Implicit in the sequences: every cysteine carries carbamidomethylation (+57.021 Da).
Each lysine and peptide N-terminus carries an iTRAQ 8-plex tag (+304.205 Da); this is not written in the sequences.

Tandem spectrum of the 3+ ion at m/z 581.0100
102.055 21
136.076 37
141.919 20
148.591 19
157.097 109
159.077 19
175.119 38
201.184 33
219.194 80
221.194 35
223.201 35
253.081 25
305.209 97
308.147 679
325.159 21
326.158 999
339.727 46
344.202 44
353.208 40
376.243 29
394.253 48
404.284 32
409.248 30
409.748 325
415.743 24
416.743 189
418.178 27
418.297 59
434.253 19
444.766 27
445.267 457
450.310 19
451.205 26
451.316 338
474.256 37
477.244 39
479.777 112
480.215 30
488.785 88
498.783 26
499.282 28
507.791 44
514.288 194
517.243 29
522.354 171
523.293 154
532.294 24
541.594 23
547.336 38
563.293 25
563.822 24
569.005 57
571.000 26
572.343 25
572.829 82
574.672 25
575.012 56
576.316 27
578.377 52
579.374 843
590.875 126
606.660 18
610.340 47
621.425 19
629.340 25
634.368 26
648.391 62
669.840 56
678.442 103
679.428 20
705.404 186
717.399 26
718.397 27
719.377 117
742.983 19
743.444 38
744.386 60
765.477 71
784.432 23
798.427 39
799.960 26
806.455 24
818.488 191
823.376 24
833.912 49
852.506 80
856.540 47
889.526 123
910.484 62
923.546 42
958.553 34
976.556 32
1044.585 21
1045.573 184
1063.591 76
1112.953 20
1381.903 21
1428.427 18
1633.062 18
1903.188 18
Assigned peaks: 579.374 -> y_3, 451.316 -> y_1, 818.488 -> b_5, 705.404 -> b_4, 1045.573 -> b_8-H2O, 522.354 -> y_2, 889.526 -> b_6, 678.442 -> y_4, 305.209 -> tag ion, 852.506 -> y_6, 1063.591 -> b_8, 765.477 -> y_5, 575.012 -> prec-H2O^3+, 339.727 -> y_4^2+, 923.546 -> y_7, 547.336 -> b_2, 958.553 -> b_7-H2O, 976.556 -> b_7, 634.368 -> b_3, 102.055 -> immonium E, 434.253 -> b_1
Peptide: EISALASSVGAK
P(correct): 90%
Calculated mass: 1740.0243 Da
Precursor error: -9.2 ppm
Explained intensity: 33%
Bond coverage: 11 of 11
Protein: Peptidase A1 domain-containing protein (PHATRDRAFT_16168, B7GBN2)
Residues the ladder does not order: none

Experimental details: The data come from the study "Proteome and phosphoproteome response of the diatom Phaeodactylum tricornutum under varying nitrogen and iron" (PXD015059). Material from Phaeodactylum tricornutum was analysed. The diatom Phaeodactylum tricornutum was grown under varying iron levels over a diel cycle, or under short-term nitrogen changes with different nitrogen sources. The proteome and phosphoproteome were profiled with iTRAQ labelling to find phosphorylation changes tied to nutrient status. enzyme=trypsin. These spectra were measured on LTQ Orbitrap Velos.